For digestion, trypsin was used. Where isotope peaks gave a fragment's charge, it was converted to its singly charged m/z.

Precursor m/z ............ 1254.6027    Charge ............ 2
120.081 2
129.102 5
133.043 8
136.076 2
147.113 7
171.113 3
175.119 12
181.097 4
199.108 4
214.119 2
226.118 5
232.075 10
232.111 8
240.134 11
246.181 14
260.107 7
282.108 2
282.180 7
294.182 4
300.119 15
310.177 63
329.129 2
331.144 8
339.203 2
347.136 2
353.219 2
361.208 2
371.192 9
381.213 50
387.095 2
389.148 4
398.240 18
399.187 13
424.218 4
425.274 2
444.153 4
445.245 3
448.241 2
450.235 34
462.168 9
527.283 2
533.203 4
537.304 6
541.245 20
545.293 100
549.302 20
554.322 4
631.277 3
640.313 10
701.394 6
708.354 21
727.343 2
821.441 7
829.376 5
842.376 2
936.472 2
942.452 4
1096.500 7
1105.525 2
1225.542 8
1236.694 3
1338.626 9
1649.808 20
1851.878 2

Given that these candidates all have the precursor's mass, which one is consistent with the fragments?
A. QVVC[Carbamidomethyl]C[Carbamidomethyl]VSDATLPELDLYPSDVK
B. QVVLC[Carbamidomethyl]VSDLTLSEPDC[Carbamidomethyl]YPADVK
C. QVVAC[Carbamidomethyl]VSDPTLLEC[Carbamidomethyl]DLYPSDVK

C fits best.

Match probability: 99%
Peak identities: y1 at 147.113 | y2 at 246.181 | y3 at 361.208 | y4 at 448.241 | y5 at 545.293 | y6 at 708.354 | y7 at 821.441 | y8 at 936.472 | y9 at 1096.500 | y10 at 1225.542 | y11 at 1338.626 | y14 at 1649.808 | y16 at 1851.878 | b4 at 398.240 | y1-H2O at 129.102 | y5-H2O at 527.283 | b3-NH3 at 310.177 | b4-NH3 at 381.213 | b5-NH3 at 541.245 | b6-NH3 at 640.313 | b7-NH3 at 727.343 | b8-NH3 at 842.376 | internal-VA at 171.113 | internal-PT-H2O at 181.097 | internal-PT at 199.108 | internal-AC[Carbamidomethyl] at 232.075 | internal-C[Carbamidomethyl]V-CO at 232.111 | internal-C[Carbamidomethyl]V at 260.107 | internal-SDP-H2O at 282.108 | internal-SDP at 300.119 | internal-C[Carbamidomethyl]VS-H2O at 329.129 | internal-VAC[Carbamidomethyl] at 331.144 | internal-C[Carbamidomethyl]VS at 347.136 | internal-C[Carbamidomethyl]DL at 389.148 | internal-VSDP at 399.187 | internal-PTLL at 425.274 | internal-C[Carbamidomethyl]VSD at 462.168 | internal-PTLLE at 554.322 | imm. C(cam) at 133.043 | imm. Y at 136.076